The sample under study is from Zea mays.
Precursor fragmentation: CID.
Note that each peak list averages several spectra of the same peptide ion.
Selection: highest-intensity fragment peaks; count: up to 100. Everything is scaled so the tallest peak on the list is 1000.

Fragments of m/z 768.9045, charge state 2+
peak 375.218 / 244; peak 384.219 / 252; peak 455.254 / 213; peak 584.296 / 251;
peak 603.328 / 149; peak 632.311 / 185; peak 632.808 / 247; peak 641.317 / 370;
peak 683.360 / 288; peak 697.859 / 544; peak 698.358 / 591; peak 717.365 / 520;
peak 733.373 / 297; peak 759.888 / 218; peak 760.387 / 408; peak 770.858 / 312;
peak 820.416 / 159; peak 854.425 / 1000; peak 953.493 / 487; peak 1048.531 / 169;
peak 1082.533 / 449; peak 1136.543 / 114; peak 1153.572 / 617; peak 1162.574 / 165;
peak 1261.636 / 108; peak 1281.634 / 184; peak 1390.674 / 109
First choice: AALQAEVHNLDVEK 99%
Modifications: none
Molecular formula: C66H109N19O23
Theoretical neutral mass: 1535.7944 Da
Order not fixed by the main ion series: L10-D11
Identified fragments: 375.218 y3 | 603.328 y5 | 717.365 y6 | 854.425 y7 | 953.493 y8 | 1082.533 y9 | 1153.572 y10 | 1281.634 y11 | 641.317 y11++ | 697.859 y12++ | 733.373 y13++ | 384.219 b4 | 455.254 b5 | 584.296 b6 | 683.360 b7 | 820.416 b8 | 1162.574 b11 | 1261.636 b12 | 1390.674 b13 | 1136.543 y10-NH3 | 632.311 y11-H2O++ | 632.808 y11-NH3++ | 759.888 parent-H2O++ | 760.387 parent-NH3++ | 698.358 y12++ isotope